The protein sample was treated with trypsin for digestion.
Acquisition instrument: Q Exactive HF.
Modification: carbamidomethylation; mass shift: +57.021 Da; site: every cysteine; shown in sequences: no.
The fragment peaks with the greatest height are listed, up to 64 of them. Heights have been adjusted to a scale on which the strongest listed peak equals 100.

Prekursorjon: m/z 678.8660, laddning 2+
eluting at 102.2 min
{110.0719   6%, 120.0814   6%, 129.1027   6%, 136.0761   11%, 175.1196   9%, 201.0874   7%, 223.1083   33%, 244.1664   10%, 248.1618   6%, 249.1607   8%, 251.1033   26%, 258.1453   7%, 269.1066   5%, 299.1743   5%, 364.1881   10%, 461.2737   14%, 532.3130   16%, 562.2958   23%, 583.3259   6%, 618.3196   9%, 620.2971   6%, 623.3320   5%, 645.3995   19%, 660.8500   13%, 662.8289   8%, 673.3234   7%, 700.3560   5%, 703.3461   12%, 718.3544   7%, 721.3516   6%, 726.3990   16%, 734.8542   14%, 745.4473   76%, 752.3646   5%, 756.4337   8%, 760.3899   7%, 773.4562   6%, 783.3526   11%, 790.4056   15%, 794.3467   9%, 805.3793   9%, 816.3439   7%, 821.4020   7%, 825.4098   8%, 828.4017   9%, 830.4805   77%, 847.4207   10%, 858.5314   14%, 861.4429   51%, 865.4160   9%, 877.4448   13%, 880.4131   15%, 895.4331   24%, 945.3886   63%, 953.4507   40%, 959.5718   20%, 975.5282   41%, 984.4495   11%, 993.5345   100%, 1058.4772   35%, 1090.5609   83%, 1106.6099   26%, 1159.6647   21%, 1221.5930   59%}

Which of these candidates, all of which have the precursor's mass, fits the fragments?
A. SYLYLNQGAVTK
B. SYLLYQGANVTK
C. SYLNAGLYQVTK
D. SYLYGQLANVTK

Option: D; peptide: SYLYGQLANVTK.

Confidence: near certain, 99%
What each peak is:
y2 248.1618
y4 461.2737
y5 532.3130
y6 645.3995
y7 773.4562
y8 830.4805
y9 993.5345
y10 1106.6099
b2 251.1033
b3 364.1881
b7 825.4098
y1-H2O 129.1027
y7-NH3 756.4337
y9-H2O 975.5282
a2 223.1083
GQL internal 299.1743
immonium Y 136.0761